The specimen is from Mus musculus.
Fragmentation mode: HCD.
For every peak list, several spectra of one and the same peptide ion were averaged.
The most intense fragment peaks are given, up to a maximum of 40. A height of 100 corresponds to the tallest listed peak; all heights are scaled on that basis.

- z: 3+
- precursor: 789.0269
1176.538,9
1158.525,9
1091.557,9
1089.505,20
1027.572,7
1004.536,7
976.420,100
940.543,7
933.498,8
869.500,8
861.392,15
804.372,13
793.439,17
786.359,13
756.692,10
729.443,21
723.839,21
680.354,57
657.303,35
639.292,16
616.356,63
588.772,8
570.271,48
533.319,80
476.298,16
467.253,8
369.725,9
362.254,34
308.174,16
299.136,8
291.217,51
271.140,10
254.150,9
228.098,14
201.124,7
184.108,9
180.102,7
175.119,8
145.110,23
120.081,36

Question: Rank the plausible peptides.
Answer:
1) (itraq4)-YFDSFGDLSSAS(ph)AIM(ox)GNAK(itraq4) [0.95]

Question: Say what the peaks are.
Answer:
mz,ion
120.08,imm. F
145.11,cleaved tag
201.12,int(LS)
291.22,y1
308.17,b1
362.25,y2
467.25,y8-H3PO4^2
476.30,y3
533.32,y4
570.27,b3
616.36,y5-CH4SO
639.29,b4-H2O
657.30,b4
680.35,y5
729.44,y6-CH4SO
786.36,b5-H2O
793.44,y6
804.37,b5
861.39,b6
933.50,y8-H3PO4
976.42,b7
1004.54,y9-H3PO4
1089.51,b8
1158.53,b9-H2O
1176.54,b9

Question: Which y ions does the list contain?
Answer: y1, y2, y3, y4, y5 and y6.

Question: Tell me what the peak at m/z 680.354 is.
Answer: The peak at m/z 680.354 belongs to y5, i.e. the last 5 residues (MGNAK), charge 1+.

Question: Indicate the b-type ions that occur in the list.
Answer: b1, b3, b4, b5, b6, b7, b8 and b9.